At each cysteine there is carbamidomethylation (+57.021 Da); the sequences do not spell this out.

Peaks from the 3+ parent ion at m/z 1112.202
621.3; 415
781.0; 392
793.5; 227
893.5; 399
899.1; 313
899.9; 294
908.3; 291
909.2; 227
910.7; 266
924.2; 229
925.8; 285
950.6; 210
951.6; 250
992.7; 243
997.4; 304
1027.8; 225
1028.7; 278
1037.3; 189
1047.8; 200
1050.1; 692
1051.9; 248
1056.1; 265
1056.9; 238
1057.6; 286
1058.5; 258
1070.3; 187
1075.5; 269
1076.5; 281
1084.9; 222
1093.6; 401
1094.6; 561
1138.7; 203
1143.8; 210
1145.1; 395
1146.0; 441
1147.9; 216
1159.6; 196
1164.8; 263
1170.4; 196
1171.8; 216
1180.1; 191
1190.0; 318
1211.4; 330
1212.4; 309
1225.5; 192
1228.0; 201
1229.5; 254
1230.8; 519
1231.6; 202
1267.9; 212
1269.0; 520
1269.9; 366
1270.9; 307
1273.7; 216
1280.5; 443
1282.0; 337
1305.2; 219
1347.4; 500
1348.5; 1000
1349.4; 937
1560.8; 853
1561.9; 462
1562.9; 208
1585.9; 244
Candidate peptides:
#1 ELKELLTECGVTAATSAPDQLDVSAADAAEMK [90%]
PTMs: only the fixed ones
Elemental formula: C139H232N36O54S2
Theoretical neutral mass: 3333.5956 Da
Share of listed intensity explained: 26%
Backbone bonds with an ion: 7 of 31
Source protein: NADPH:adrenodoxin oxidoreductase, mitochondrial (CHLRE_13g562550v5, A0A2K3CZ17)
Location: 254-285
Taxon: Chlamydomonas reinhardtii
Measured neutral mass: 3333.584 Da
Order not shown by the fragments: E1-L6, T7-E8, C9-A14, T15-A17, P18-D19, Q20-D22, S24-K32
What each peak is:
781.0  y15²⁺
893.5  y9
910.7  y18²⁺
992.7  y10
1190.0  y24²⁺
1305.2  y26²⁺
1348.5  y13
1349.4  y13 isotope
1560.8  y15
1561.9  y15 isotope
1585.9  b31-H2O²⁺

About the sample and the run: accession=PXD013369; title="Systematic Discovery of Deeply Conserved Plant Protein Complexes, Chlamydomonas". Source organism: Chlamydomonas reinhardtii. Recorded for this sample: run type: fraction series; strain: UTEX 2337 (cell wall-less); material: whole cells; extract: nuclear extract (CelLytic PN kit); method: size exclusion fractionation (BioSep-SEC-s4000), Orbitrap Fusion; fraction: 34. Protease: trypsin. Low-resolution MS/MS; allow 0.5 m/z on fragment masses.